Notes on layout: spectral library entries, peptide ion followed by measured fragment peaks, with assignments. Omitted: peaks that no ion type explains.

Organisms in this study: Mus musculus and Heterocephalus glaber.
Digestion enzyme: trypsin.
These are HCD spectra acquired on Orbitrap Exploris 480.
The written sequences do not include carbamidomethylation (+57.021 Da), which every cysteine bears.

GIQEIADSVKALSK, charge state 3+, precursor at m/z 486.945
129.103 (1518) (y1-H2O)
143.118 (9999) (a2)
171.113 (2101) (b2)
230.115 (1280) (QE-CO internal)
234.146 (1138) (y2)
258.108 (1489) (QE internal)
299.173 (948) (b3)
366.736 (1224) (y7++)
418.268 (1739) (y4)
424.244 (3808) (y8++)
459.767 (2881) (y9++)
516.303 (1637) (y10++)
546.364 (1095) (y5)
571.830 (976) (y11-H2O++)
572.319 (1317) (y11-NH3++)
580.828 (1033) (y11++)
635.860 (2624) (y12-H2O++)
636.354 (4309) (y12-NH3++)
732.459 (1474) (y7)
847.488 (2593) (y8)
918.529 (2403) (y9)
1031.607 (1196) (y10)
Posterior probability: 0.99

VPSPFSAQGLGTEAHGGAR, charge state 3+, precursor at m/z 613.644
169.133 (2467) (a2)
175.120 (2236) (y1)
185.093 (4267) (PS internal)
197.128 (3347) (b2)
360.199 (4827) (y4)
428.201 (2558) (y9++)
497.259 (4040) (y5)
513.263 (2423) (y11++)
519.260 (4348) (y16+++)
519.593 (6750) (y16+++ 13C)
568.294 (4624) (y6)
656.322 (4353) (y14++)
729.864 (2059) (y15++)
778.388 (7366) (y16++)
798.376 (2761) (y8)
821.900 (2897) (y17++)
855.419 (9999) (y9)
871.433 (3464) (b9)
1025.518 (7973) (y11)
Posterior probability: 0.99

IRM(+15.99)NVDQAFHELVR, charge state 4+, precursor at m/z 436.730
110.072 (3414) (imm H)
120.081 (6138) (imm F)
158.092 (1007) (y1-NH3)
175.118 (4555) (y1)
244.093 (3248) (DQ internal)
253.168 (1059) (b2-NH3)
266.141 (1408) (b4++)
270.191 (1413) (b2)
315.130 (2030) (DQA internal)
315.671 (1028) (b5++)
327.190 (5602) (y5++)
387.273 (1935) (y3)
400.724 (3654) (y6++)
417.229 (2306) (b3)
467.275 (3467) (b4-CH4SO)
491.266 (2661) (y8-H2O++)
491.762 (5822) (y8-NH3++)
500.272 (1835) (y8++)
503.277 (1494) (a4)
514.238 (2234) (b4-NH3)
516.311 (7333) (y4)
531.270 (9999) (b4)
544.278 (1171) (y13+++)
557.785 (4739) (y9++)
653.375 (7083) (y5)
800.443 (3587) (y6)
871.475 (3386) (y7)
Posterior probability: 0.99

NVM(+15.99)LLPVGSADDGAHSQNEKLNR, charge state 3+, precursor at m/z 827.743
169.134 (480) (PV-CO internal)
175.119 (302) (y1)
186.123 (975) (a2)
197.128 (258) (PV internal)
214.120 (737) (b2)
233.132 (507) (M(+15.99)L-CO internal)
261.127 (854) (M(+15.99)L internal)
289.163 (213) (y2)
297.156 (364) (b3-CH4SO)
344.127 (371) (b3-NH3)
360.197 (201) (VM(+15.99)L internal)
361.154 (3830) (b3)
374.212 (627) (M(+15.99)LL internal)
446.242 (231) (a4)
474.239 (2644) (b4)
530.346 (343) (y4)
559.328 (281) (a5)
563.290 (449) (y9++)
587.321 (604) (b5)
627.321 (382) (y11++)
684.840 (304) (y12++)
756.408 (307) (y6-NH3)
773.422 (278) (y6)
777.858 (252) (y14++)
821.381 (461) (y15++)
841.383 (373) (y16-NH3++)
849.892 (1510) (y16++)
899.429 (528) (y17++)
901.490 (385) (y7)
938.950 (973) (y18-H2O++)
939.447 (1299) (y18-NH3++)
947.955 (9999) (y18++)
988.518 (1380) (y8)
995.507 (232) (y19-H2O++)
1004.490 (1444) (y19++)
1061.046 (347) (y20++)
1125.566 (1072) (y9)
1134.562 (332) (y21++)
1253.637 (1045) (y11)
1368.673 (629) (y12)
1483.712 (251) (y13)
1698.795 (232) (y16)
Posterior probability: 0.99

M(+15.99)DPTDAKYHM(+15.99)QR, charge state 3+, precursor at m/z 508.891
110.071 (945) (imm H)
136.076 (622) (imm Y)
175.119 (1017) (y1)
199.071 (3244) (b2-CH4SO)
235.076 (583) (a2)
245.059 (876) (b2-H2O)
262.141 (983) (y4-CH4SO++)
263.070 (4853) (b2)
294.141 (1023) (y4++)
296.125 (1344) (b3-CH4SO)
303.178 (1012) (y2)
314.135 (2732) (DPT internal)
343.672 (825) (y5-CH4SO++)
375.668 (536) (y5++)
385.173 (1512) (PTDA internal)
386.216 (1442) (y3-CH4SO)
407.719 (514) (y6-CH4SO++)
421.538 (2861) (y10+++)
439.716 (636) (y6++)
443.236 (2064) (y7-CH4SO++)
450.211 (2276) (y3)
475.238 (3857) (y7++)
487.557 (3618) (parent-CH4SO+++)
500.754 (1296) (y8-CH4SO++)
512.201 (1230) (b5-CH4SO)
513.270 (776) (PTDAK internal)
523.273 (3457) (y4-CH4SO)
532.746 (2472) (y8++)
551.275 (2785) (y9-CH4SO++)
574.268 (654) (y9-H2O++)
583.277 (5058) (y9++)
587.272 (4480) (y4)
599.801 (5756) (y10-CH4SO++)
622.795 (908) (y10-H2O++)
631.801 (9999) (y10++)
686.338 (4824) (y5-CH4SO)
689.320 (1210) (y11++)
750.338 (5571) (y5)
814.429 (1426) (y6-CH4SO)
878.429 (1252) (y6)
885.470 (669) (y7-CH4SO)
1064.483 (695) (y8)
Posterior probability: 0.99